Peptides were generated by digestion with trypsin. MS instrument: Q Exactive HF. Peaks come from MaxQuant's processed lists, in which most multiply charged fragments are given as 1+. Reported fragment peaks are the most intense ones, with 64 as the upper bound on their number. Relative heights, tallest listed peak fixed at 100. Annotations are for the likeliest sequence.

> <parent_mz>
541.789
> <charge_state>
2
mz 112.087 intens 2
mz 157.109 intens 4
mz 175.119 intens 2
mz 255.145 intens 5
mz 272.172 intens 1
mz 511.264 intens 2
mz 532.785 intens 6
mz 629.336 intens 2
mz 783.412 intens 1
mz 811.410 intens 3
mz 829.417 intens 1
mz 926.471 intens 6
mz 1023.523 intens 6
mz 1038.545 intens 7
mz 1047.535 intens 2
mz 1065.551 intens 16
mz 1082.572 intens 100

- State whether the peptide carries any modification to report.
  Nope.

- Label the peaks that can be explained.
  y1 at 175.119, y2 at 272.172, y7 at 629.336, y9 at 829.417, y10 at 926.471, b9 at 811.410, y1-H2O at 157.109, y2-NH3 at 255.145, a9 at 783.412, parent-H2O++ at 532.785, parent at 1082.572, imm. R-NH3 at 112.087

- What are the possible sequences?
  RPAEAGAGTPR
Certainty: 0.99
Alternative assignments: none close

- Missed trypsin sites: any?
  No.

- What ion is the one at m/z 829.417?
  Identity of m/z 829.417: y9 - the last 9 residues (AEAGAGTPR), charge 1+.

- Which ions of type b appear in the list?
  b9.

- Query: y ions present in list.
  y1, y2, y7, y9 and y10.